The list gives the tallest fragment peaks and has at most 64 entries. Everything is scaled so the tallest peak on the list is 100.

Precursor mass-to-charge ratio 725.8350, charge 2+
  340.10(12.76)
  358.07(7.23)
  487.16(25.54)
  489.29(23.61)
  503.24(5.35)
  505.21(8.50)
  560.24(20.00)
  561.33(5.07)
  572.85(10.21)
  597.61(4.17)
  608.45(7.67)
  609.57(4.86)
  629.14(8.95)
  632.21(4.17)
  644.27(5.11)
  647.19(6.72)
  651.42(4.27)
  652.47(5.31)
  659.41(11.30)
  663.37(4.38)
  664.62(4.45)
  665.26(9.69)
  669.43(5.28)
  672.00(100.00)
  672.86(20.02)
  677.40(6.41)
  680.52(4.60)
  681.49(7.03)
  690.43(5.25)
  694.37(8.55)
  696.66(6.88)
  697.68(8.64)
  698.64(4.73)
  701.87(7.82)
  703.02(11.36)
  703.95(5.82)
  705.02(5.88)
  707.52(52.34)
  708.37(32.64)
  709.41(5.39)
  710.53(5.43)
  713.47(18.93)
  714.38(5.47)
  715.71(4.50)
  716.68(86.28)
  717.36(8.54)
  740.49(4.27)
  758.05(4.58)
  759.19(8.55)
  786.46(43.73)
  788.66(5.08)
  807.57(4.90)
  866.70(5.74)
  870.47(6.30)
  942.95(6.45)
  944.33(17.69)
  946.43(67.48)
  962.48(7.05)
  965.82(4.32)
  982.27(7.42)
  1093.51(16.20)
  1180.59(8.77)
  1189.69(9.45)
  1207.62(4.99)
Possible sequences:
1) (fo)-NQSFC(cam)PTVNLDK (probable, 85%)
Chemical formula: C61H95N17O22S | Calculated monoisotopic mass: 1449.6558 Da | Mass error: -0.3 ppm | Explained intensity: 41% | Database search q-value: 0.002 | Protein match: Large ribosomal subunit protein uL15 (RPL27A, P46776) | Position in protein: 66-77 | Taxon: Homo sapiens
Marked peaks: 340.10 b3-H2O, 358.07 b3, 487.16 b4-H2O, 489.29 y4, 505.21 b4, 647.19 b5-H2O, 665.26 b5, 716.68 p-H2O++, 786.46 y7, 944.33 b8-H2O, 946.43 y8, 962.48 b8, 1093.51 y9, 1180.59 y10, 1189.69 b10

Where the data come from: Taxonomy: Homo sapiens. Proximity labeling was used to identify Siglec-7 counterreceptor proteins on the chronic lymphocytic leukemia B cell line JVM-3. Cells were labeled with peroxidase-complexed wild-type Siglec-7-Fc or the binding-deficient Siglec-7(R124A)-Fc control, and biotinylated proteins were captured and identified by LC-MS/MS. Proteins were proteolysed with trypsin. The instrument in this experiment was LTQ Orbitrap Elite; ions were fragmented by CID. Fragment masses are of low resolution, good to about 0.5 m/z.